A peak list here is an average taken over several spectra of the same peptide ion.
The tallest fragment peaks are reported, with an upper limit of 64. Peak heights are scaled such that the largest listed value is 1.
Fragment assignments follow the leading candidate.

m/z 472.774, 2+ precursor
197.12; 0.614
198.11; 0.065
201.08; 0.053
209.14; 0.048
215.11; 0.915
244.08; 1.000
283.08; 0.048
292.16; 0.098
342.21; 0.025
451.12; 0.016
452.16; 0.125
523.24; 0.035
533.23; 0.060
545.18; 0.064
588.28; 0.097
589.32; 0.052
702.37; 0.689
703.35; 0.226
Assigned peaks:
215.11 a2
702.37 y8
703.35 y8 13C
452.16 b5-H2O
588.28 y6
283.08 b3-NH3
523.24 b6-H2O
Interpretation: EIGGIAISGK [tentative]

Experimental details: Biological source: Zea mays. These are HCD spectra. MS2 resolution: low (0.5 m/z tolerance).